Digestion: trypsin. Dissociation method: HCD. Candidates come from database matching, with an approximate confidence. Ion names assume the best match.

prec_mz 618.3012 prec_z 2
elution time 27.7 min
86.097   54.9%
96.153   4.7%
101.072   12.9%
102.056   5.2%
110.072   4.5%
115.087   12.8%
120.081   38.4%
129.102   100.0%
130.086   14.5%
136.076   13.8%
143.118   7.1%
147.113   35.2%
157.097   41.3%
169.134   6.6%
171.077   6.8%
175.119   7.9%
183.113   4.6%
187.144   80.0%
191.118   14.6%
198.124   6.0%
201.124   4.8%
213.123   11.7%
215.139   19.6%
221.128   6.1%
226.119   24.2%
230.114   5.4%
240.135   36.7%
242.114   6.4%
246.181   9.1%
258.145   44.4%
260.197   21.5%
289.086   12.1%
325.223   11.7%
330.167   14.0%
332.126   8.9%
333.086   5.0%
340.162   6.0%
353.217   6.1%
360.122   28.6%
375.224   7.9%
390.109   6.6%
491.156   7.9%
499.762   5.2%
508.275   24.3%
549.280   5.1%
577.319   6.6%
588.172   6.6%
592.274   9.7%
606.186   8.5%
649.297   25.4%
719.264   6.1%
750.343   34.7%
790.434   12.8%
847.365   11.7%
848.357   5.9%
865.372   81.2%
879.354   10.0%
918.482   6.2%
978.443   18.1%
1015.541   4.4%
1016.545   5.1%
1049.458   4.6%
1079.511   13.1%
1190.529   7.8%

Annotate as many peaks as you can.
- y1, 147.113
- y2, 260.197
- y3, 375.224
- y5, 592.274
- y6, 649.297
- y7, 750.343
- y8, 865.372
- y10, 1079.511
- b2, 157.097
- b3, 258.145
- y1-17, 130.086
- y8-18, 847.365
- b3-18, 240.135
- b4-18, 353.217
- a2, 129.102
- int. VT-18, 183.113
- int. TI-28, 187.144
- int. VT, 201.124
- int. TI, 215.139
- int. TID, 330.167
- int. GC[Carbamidomethyl]D, 333.086
- int. GGC[Carbamidomethyl]D, 390.109
- L/I immonium, 86.097

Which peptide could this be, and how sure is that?
GVTIDTGGC[Carbamidomethyl]DLK (prob. 0.99)

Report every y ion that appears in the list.
y1, y2, y3, y5, y6, y7, y8 and y10.

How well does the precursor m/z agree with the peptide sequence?
The mass error is +1.2 ppm, as the calculated m/z is 618.3005.